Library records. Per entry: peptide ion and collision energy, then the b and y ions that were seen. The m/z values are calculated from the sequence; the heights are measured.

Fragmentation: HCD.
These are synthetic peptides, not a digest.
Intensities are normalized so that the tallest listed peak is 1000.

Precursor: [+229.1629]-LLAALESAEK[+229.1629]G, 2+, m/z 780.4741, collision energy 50
m/z: 343.254; Int: 1000 <b1>
m/z: 433.297; Int: 110 <y2>
m/z: 456.338; Int: 470 <b2>
m/z: 527.375; Int: 350 <b3>
m/z: 562.340; Int: 30 <y3>
m/z: 598.413; Int: 190 <b4>
m/z: 633.377; Int: 20 <y4>
m/z: 711.497; Int: 40 <b5>
m/z: 720.409; Int: 30 <y5>
m/z: 840.539; Int: 30 <b6>
m/z: 849.452; Int: 10 <y6>

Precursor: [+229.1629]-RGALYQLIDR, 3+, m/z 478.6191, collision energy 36
m/z: 175.119; Int: 1000 <y1>
m/z: 193.639; Int: 60 <b1++>
m/z: 222.150; Int: 50 <b2++>
m/z: 257.669; Int: 90 <b3++>
m/z: 258.661; Int: 10 <y4++>
m/z: 290.146; Int: 130 <y2>
m/z: 314.211; Int: 120 <b4++>
m/z: 386.271; Int: 20 <b1>
m/z: 395.742; Int: 220 <b5++>
m/z: 403.230; Int: 310 <y3>
m/z: 459.772; Int: 870 <b6++>
m/z: 514.330; Int: 50 <b3>
m/z: 516.314; Int: 850 <y4>
m/z: 572.856; Int: 70 <b8++>
m/z: 630.369; Int: 390 <b9++>
m/z: 644.373; Int: 310 <y5>
m/z: 790.477; Int: 130 <b5>
m/z: 807.436; Int: 200 <y6>
m/z: 918.536; Int: 170 <b6>
m/z: 920.520; Int: 50 <y7>
m/z: 991.557; Int: 30 <y8>
m/z: 1031.620; Int: 60 <b7>
m/z: 1048.579; Int: 60 <y9>

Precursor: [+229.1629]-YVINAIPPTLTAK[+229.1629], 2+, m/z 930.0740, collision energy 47
m/z: 376.276; Int: 270 <y1>
m/z: 393.234; Int: 1000 <b1>
m/z: 447.313; Int: 160 <y2>
m/z: 492.302; Int: 720 <b2>
m/z: 548.361; Int: 160 <y3>
m/z: 605.386; Int: 380 <b3>
m/z: 661.445; Int: 70 <y4>
m/z: 719.429; Int: 670 <b4>
m/z: 762.492; Int: 130 <y5>
m/z: 790.466; Int: 190 <b5>
m/z: 859.545; Int: 100 <y6>
m/z: 956.598; Int: 100 <y7>

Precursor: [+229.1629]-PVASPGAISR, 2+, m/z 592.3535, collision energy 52
m/z: 175.119; Int: 1000 <y1>
m/z: 262.151; Int: 230 <y2>
m/z: 327.223; Int: 50 <b1>
m/z: 375.235; Int: 70 <y3>
m/z: 426.291; Int: 650 <b2>
m/z: 429.246; Int: 40 <y9++>
m/z: 446.272; Int: 50 <y4>
m/z: 497.328; Int: 680 <b3>
m/z: 503.294; Int: 50 <y5>
m/z: 584.361; Int: 630 <b4>
m/z: 600.346; Int: 280 <y6>
m/z: 681.413; Int: 20 <b5>
m/z: 687.378; Int: 60 <y7>
m/z: 738.435; Int: 370 <b6>
m/z: 758.416; Int: 100 <y8>
m/z: 809.472; Int: 110 <b7>
m/z: 857.484; Int: 40 <y9>

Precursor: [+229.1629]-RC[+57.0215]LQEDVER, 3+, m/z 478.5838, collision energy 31
m/z: 175.119; Int: 430 <y1>
m/z: 193.639; Int: 40 <b1++>
m/z: 273.655; Int: 50 <b2++>
m/z: 304.162; Int: 60 <y2>
m/z: 330.197; Int: 40 <b3++>
m/z: 386.271; Int: 20 <b1>
m/z: 394.226; Int: 70 <b4++>
m/z: 403.230; Int: 330 <y3>
m/z: 458.747; Int: 90 <b5++>
m/z: 516.261; Int: 1000 <b6++>
m/z: 518.257; Int: 170 <y4>
m/z: 565.795; Int: 240 <b7++>
m/z: 630.316; Int: 520 <b8++>
m/z: 647.299; Int: 230 <y5>
m/z: 659.386; Int: 40 <b3>
m/z: 775.358; Int: 90 <y6>
m/z: 888.442; Int: 50 <y7>
m/z: 1031.514; Int: 20 <b6>
m/z: 1048.473; Int: 20 <y8>

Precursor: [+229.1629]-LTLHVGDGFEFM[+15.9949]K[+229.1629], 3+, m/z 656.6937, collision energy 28
m/z: 262.159; Int: 30 <y2++>
m/z: 335.693; Int: 100 <y3++>
m/z: 343.254; Int: 20 <b1>
m/z: 347.726; Int: 860 <b4++>
m/z: 376.276; Int: 320 <y1>
m/z: 397.260; Int: 310 <b5++>
m/z: 425.771; Int: 180 <b6++>
m/z: 444.302; Int: 40 <b2>
m/z: 473.749; Int: 30 <y5++>
m/z: 483.285; Int: 580 <b7++>
m/z: 511.795; Int: 490 <b8++>
m/z: 523.311; Int: 300 <y2>
m/z: 557.386; Int: 380 <b3>
m/z: 585.329; Int: 410 <b9++>
m/z: 588.284; Int: 60 <y8++>
m/z: 637.818; Int: 180 <y9++>
m/z: 649.851; Int: 1000 <b10++>
m/z: 670.380; Int: 530 <y3>
m/z: 694.445; Int: 430 <b4>
m/z: 723.385; Int: 320 <b11++>
m/z: 793.513; Int: 90 <b5>
m/z: 796.903; Int: 80 <b12++>
m/z: 799.422; Int: 320 <y4>
m/z: 946.491; Int: 40 <y5>
m/z: 965.562; Int: 40 <b7>
m/z: 1003.512; Int: 150 <y6>
m/z: 1022.583; Int: 30 <b8>
m/z: 1118.539; Int: 80 <y7>
m/z: 1169.652; Int: 30 <b9>
m/z: 1175.560; Int: 200 <y8>
m/z: 1274.629; Int: 40 <y9>
m/z: 1298.694; Int: 20 <b10>

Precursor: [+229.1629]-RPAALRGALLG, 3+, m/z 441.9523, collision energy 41
m/z: 189.123; Int: 306 <y2>
m/z: 193.639; Int: 245 <b1++>
m/z: 277.684; Int: 41 <b3++>
m/z: 313.203; Int: 122 <b4++>
m/z: 350.229; Int: 41 <y7++>
m/z: 369.745; Int: 143 <b5++>
m/z: 386.271; Int: 204 <b1>
m/z: 447.795; Int: 122 <b6++>
m/z: 476.306; Int: 245 <b7++>
m/z: 511.825; Int: 367 <b8++>
m/z: 554.361; Int: 1000 <b3>
m/z: 568.367; Int: 102 <b9++>
m/z: 625.398; Int: 163 <b4>
m/z: 699.451; Int: 82 <y7>
m/z: 738.482; Int: 122 <b5>
m/z: 770.488; Int: 102 <y8>
m/z: 841.525; Int: 102 <y9>
m/z: 938.578; Int: 449 <y10>
m/z: 1022.642; Int: 41 <b8>

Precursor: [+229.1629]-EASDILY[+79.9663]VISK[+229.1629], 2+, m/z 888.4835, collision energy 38
m/z: 359.213; Int: 420 <b1>
m/z: 376.276; Int: 550 <y1>
m/z: 430.250; Int: 230 <b2>
m/z: 463.308; Int: 600 <y2>
m/z: 517.282; Int: 120 <b3>
m/z: 576.392; Int: 310 <y3>
m/z: 632.309; Int: 1000 <b4>
m/z: 675.460; Int: 190 <y4>
m/z: 745.393; Int: 360 <b5>
m/z: 858.477; Int: 360 <b6>
m/z: 918.490; Int: 140 <y5>
m/z: 1031.574; Int: 130 <y6>
m/z: 1101.507; Int: 240 <b7>
m/z: 1144.658; Int: 130 <y7>
m/z: 1200.575; Int: 130 <b8>
m/z: 1259.685; Int: 40 <y8>
m/z: 1313.659; Int: 60 <b9>
m/z: 1346.717; Int: 60 <y9>
m/z: 1400.691; Int: 20 <b10>
m/z: 1417.754; Int: 60 <y10>

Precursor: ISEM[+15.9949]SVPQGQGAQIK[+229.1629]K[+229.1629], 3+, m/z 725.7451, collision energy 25
m/z: 376.276; Int: 10 <y1>
m/z: 477.201; Int: 20 <b4>
m/z: 551.871; Int: 20 <y6++>
m/z: 564.233; Int: 10 <b5>
m/z: 644.411; Int: 40 <y8++>
m/z: 663.302; Int: 60 <b6>
m/z: 708.440; Int: 10 <y9++>
m/z: 756.967; Int: 1000 <y10++>
m/z: 806.501; Int: 40 <y11++>
m/z: 850.017; Int: 50 <y12++>
m/z: 923.535; Int: 10 <y13++>

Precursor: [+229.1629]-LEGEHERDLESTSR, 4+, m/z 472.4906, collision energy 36
m/z: 175.119; Int: 220 <y1>
m/z: 182.103; Int: 10 <y3++>
m/z: 225.619; Int: 10 <y4++>
m/z: 262.151; Int: 220 <y2>
m/z: 343.254; Int: 320 <b1>
m/z: 360.859; Int: 80 <b7+++>
m/z: 363.199; Int: 300 <y3>
m/z: 398.214; Int: 130 <b5++>
m/z: 399.202; Int: 1000 <b8+++>
m/z: 410.534; Int: 410 <y10+++>
m/z: 436.896; Int: 110 <b9+++>
m/z: 450.231; Int: 850 <y4>
m/z: 462.735; Int: 50 <b6++>
m/z: 472.297; Int: 430 <b2>
m/z: 472.555; Int: 60 <y12+++>
m/z: 479.911; Int: 200 <b10+++>
m/z: 482.246; Int: 220 <y8++>
m/z: 508.921; Int: 60 <b11+++>
m/z: 529.318; Int: 520 <b3>
m/z: 540.785; Int: 30 <b7++>
m/z: 546.768; Int: 750 <y9++>
m/z: 579.273; Int: 250 <y5>
m/z: 598.299; Int: 620 <b8++>
m/z: 615.297; Int: 670 <y10++>
m/z: 654.841; Int: 150 <b9++>
m/z: 658.361; Int: 540 <b4>
m/z: 679.818; Int: 30 <y11++>
m/z: 692.357; Int: 130 <y6>
m/z: 708.329; Int: 130 <y12++>
m/z: 719.362; Int: 190 <b10++>
m/z: 762.878; Int: 40 <b11++>
m/z: 772.850; Int: 120 <y13++>
m/z: 795.420; Int: 30 <b5>
m/z: 807.384; Int: 70 <y7>
m/z: 924.462; Int: 10 <b6>

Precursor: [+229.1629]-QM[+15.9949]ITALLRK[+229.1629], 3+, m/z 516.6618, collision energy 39
m/z: 266.692; Int: 100 <y2++>
m/z: 323.234; Int: 120 <y3++>
m/z: 358.229; Int: 680 <b1>
m/z: 376.276; Int: 920 <y1>
m/z: 379.776; Int: 60 <y4++>
m/z: 415.295; Int: 1000 <y5++>
m/z: 465.819; Int: 160 <y6++>
m/z: 505.264; Int: 200 <b2>
m/z: 522.361; Int: 360 <y7++>
m/z: 532.377; Int: 40 <y2>
m/z: 586.855; Int: 40 <b8++>
m/z: 618.348; Int: 60 <b3>
m/z: 645.461; Int: 20 <y3>
m/z: 719.396; Int: 60 <b4>
m/z: 790.433; Int: 120 <b5>
m/z: 829.582; Int: 20 <y5>
m/z: 903.517; Int: 60 <b6>
m/z: 930.630; Int: 60 <y6>

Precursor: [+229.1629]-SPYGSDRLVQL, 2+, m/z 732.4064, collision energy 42
m/z: 132.102; Int: 50 <y1>
m/z: 260.160; Int: 70 <y2>
m/z: 317.202; Int: 1000 <b1>
m/z: 359.229; Int: 20 <y3>
m/z: 414.255; Int: 20 <b2>
m/z: 472.313; Int: 10 <y4>
m/z: 496.754; Int: 300 <b7++>
m/z: 553.296; Int: 50 <b8++>
m/z: 577.318; Int: 250 <b3>
m/z: 602.830; Int: 70 <b9++>
m/z: 628.414; Int: 450 <y5>
m/z: 634.340; Int: 150 <b4>
m/z: 666.859; Int: 60 <b10++>
m/z: 721.372; Int: 120 <b5>
m/z: 743.441; Int: 30 <y6>
m/z: 830.473; Int: 30 <y7>
m/z: 836.399; Int: 200 <b6>
m/z: 887.495; Int: 120 <y8>
m/z: 1050.558; Int: 100 <y9>
m/z: 1147.611; Int: 410 <y10>
m/z: 1204.652; Int: 20 <b9>